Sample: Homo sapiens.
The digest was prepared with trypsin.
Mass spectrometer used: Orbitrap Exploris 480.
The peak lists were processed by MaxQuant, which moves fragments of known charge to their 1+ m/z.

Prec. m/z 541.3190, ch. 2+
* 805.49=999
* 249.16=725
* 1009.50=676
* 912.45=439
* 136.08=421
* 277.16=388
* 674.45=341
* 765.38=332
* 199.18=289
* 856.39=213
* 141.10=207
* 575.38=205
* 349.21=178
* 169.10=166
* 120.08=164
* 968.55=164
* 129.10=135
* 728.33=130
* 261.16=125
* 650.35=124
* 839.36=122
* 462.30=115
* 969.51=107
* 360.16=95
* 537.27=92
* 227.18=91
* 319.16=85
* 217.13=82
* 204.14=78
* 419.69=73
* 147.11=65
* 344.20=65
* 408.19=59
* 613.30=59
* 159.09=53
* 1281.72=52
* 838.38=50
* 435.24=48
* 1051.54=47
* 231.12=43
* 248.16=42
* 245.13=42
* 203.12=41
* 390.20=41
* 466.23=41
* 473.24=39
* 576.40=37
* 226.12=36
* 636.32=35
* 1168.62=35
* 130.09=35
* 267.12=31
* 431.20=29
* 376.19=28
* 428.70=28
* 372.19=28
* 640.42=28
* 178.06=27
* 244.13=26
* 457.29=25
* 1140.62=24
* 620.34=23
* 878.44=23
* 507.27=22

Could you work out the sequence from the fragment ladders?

A precursor at m/z 541.3190 with charge 2+ means a neutral mass of 1080.623 Da.

Take water plus a proton (19.018) as the start and read the y series from the C-terminus:
y1 147.11: +128.09 = K
y2 248.16: +101.05 = T
y3 349.21: +101.05 = T
y4 462.30: +113.09 = L/I
y5 575.38: +113.08 = L/I
y6 674.45: +99.07 = V
y7 805.49: +131.04 = M
y8 968.55: +163.06 = Y
From: last y ion; to: whole peptide (MH+); difference: 113.08 = L/I

For the b series, read from the N-terminus and start from a proton (1.007):
b2 277.16: +276.15 = possibly L/I + Y
b3 408.19: +131.03 = M
b4 507.27: +99.08 = V

Assigned peptide LYMVLITTK, theoretical mass 1080.625 Da. The masses do not tell L from I, so that choice is not read from the ladders.

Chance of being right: 99%
Fragment matches: y1 = 147.11 | y2 = 248.16 | y3 = 349.21 | y4 = 462.30 | y5 = 575.38 | y6 = 674.45 | y7 = 805.49 | y8 = 968.55 | b2 = 277.16 | b3 = 408.19 | b4 = 507.27 | y1-H2O = 129.10 | y1-NH3 = 130.09 | a2 = 249.16 | int(LI-CO) = 199.18 | int(MV-CO) = 203.12 | int(LI) = 227.18 | int(MV) = 231.12 | int(MVL) = 344.20 | int(MVLI) = 457.29 | Y immonium = 136.08